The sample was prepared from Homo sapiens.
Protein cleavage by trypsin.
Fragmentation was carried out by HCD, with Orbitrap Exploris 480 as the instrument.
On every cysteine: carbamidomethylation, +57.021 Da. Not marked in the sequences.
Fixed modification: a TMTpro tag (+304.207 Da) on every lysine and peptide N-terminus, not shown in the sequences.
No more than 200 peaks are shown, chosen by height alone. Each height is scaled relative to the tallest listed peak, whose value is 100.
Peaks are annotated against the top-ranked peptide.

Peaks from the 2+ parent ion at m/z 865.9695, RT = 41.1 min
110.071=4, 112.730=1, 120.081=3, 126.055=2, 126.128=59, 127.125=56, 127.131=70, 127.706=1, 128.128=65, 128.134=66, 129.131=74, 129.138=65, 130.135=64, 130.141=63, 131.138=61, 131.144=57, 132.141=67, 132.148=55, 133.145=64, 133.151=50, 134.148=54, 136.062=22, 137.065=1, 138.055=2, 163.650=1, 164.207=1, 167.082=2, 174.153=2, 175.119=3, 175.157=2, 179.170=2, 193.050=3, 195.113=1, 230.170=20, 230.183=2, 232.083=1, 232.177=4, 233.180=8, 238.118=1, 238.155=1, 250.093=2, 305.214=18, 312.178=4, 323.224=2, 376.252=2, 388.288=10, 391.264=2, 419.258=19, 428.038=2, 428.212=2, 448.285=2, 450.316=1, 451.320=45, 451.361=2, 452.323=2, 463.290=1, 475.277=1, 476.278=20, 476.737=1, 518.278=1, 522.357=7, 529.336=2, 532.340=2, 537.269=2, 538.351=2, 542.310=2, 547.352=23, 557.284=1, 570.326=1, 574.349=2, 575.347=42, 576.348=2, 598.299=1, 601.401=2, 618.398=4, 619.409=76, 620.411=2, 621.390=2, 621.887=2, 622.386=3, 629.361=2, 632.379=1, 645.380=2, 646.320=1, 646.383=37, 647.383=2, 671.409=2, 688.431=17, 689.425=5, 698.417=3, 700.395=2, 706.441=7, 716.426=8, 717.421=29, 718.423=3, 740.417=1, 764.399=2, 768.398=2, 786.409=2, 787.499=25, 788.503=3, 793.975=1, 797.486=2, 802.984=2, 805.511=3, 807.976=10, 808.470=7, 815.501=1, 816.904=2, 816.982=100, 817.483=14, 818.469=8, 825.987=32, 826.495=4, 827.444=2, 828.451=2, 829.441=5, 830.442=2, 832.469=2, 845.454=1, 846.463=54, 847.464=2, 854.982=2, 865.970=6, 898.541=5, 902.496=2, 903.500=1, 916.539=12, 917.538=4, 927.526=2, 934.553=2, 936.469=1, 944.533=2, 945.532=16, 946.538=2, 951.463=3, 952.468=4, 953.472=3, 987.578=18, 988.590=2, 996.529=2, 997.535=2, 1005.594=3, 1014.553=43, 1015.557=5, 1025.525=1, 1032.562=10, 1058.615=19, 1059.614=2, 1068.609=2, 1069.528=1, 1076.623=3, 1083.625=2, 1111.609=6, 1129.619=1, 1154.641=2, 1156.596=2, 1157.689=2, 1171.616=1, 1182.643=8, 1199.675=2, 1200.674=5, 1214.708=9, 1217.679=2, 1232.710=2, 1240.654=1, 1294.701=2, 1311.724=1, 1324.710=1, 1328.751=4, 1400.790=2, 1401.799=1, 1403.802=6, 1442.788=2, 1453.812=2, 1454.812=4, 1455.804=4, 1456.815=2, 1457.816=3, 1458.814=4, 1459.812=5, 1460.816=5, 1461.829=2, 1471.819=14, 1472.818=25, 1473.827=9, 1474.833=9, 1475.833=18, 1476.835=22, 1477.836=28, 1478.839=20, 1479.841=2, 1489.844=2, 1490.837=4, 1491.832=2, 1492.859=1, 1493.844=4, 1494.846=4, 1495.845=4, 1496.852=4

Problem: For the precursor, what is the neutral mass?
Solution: It is 1729.924 Da, since (m/z − 1.00728) × 2 gives that value.

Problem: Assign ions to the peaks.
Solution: y1 +K (451.320), y2 +A (522.357), y3 +P (619.409), y4 +S[+79.9663] (786.409), y8 (1156.596), b1 +N (419.258), b2 +G (476.278), b3 +V (575.347), b4 +A (646.383), b5 +A (717.421), b6 +E (846.463), b7 +V (945.532), y3-18 (601.401), y4-98 (688.431), y4-18 (768.398), y5-98 (787.499), y6-98 (916.539), y7-98 (987.578), y8-98 (1058.615), y9-98 (1157.689), y10-98 (1214.708), b4-17 (629.361), b5-17 (700.395), b6-17 (829.441), b7-18 (927.526), b8-98 (1014.553), b9-98 (1111.609), b10-98 (1182.643), a1 (391.264), a2 (448.285), a3 (547.352), a5 (689.425), a6 (818.469), a7 (917.538), p-98^2+ (816.982), p^2+ (865.970), cleaved tag (305.214), tag reporter (126.128), tag reporter (127.125), tag reporter (127.131), tag reporter (128.128), tag reporter (128.134), tag reporter (129.131), tag reporter (129.138), tag reporter (130.135), tag reporter (130.141), tag reporter (131.138), tag reporter (131.144), tag reporter (132.141), tag reporter (132.148), tag reporter (133.145), tag reporter (133.151), tag reporter (134.148), y1 isotope (452.323), b3 isotope (576.348), y3 isotope (620.411), b4 isotope (647.383), b5 isotope (718.423), y5-98 isotope (788.503), p-98^2+ isotope (817.483), b6-17 isotope (830.442), b6 isotope (847.464), b7 isotope (946.538), y7-98 isotope (988.590), b8-98 isotope (1015.557), y8-98 isotope (1059.614)

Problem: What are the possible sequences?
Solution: NGVAAEVS[+79.9663]PAK 0.99

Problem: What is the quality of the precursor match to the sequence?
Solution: Using the theoretical m/z of 865.9703, one obtains an error of -1.0 ppm.

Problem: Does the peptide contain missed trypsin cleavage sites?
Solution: No site was missed.

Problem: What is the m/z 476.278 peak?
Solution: That's b2 at m/z 476.278, in other words the first 2 residues (NG), charge 1+.

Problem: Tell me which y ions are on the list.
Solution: y1, y2, y3, y4 and y8.